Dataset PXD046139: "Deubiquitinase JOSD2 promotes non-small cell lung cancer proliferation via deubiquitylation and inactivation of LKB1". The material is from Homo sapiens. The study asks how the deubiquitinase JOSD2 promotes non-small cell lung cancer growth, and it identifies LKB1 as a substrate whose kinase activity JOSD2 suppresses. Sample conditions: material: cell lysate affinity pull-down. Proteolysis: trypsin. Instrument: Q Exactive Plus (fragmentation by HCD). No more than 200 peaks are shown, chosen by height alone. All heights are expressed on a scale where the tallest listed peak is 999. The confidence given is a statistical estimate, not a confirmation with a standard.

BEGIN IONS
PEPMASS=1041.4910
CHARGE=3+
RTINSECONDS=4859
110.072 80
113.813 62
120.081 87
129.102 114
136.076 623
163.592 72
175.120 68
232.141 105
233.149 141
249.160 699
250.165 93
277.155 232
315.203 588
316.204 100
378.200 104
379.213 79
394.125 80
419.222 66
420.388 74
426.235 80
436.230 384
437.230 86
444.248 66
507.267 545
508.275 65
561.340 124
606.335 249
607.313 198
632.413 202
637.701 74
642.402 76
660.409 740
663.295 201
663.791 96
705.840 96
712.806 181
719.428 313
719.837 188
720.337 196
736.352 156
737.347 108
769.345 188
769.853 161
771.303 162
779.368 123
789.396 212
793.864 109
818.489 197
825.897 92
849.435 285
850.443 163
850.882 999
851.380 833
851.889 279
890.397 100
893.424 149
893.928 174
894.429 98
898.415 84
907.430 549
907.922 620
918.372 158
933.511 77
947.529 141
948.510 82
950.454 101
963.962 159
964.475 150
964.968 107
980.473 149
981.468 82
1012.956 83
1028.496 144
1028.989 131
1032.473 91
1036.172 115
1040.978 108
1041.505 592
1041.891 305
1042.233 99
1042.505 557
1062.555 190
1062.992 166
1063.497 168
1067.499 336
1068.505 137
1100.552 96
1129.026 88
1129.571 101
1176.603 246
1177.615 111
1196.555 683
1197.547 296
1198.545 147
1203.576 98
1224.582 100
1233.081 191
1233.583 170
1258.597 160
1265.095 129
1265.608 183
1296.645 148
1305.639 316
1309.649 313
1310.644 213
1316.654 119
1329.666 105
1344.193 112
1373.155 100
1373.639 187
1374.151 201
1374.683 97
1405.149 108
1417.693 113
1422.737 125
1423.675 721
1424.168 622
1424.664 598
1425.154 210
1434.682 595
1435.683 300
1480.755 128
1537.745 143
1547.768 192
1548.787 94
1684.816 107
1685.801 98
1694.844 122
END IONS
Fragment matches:
110.072: imm H
120.081: imm F
129.102: y1-H2O
136.076: imm Y
249.160: a2
250.165: a2 13C
277.155: b2
315.203: y3
316.204: y3 13C
378.200: b3
426.235: y4-H2O
444.248: y4
607.313: y5
663.295: b11 2+
663.791: b11 2+ 13C
719.837: b12 2+
720.337: b12 2+ 13C
736.352: y6
849.435: y7
850.443: y7 13C
850.882: b14 2+
851.380: b14 2+ 13C
851.889: b14 2+ 13C2
898.415: b15-H2O 2+
907.430: b15 2+
963.962: b16 2+
980.473: y8
981.468: y8 13C
1028.496: b17 2+
1028.989: b17 2+ 13C
1062.992: b18-H2O 2+
1063.497: b18-H2O 2+ 13C
1067.499: y9
1068.505: y9 13C
1100.552: y18 2+
1129.026: b19-NH3 2+
1196.555: y10
1258.597: b21 2+
1265.095: y21 2+
1309.649: y11
1310.644: y11 13C
1373.155: y23 2+
1422.737: y12
1423.675: y24 2+
1424.168: y24 2+ 13C
1424.664: y24 2+ 13C2
1425.154: y24 2+ 13C3
1537.745: y13
1684.816: y14
Plausible peptides: {"YLTSEAEEHHQLFDLIESMLEYEPAK": "confident"}
Modified residues: none
Precursor mass error: -2.5 ppm
Cleavages seen: 17 of 25
Protein: Dual specificity protein kinase CLK2 (CLK2, P49760)
Protein's organism: Homo sapiens
Precursor neutral mass: 3121.451 Da
Order not shown by the fragments: Y1-L2, S4-E5, A6-E8, H9-Q11, P24-K26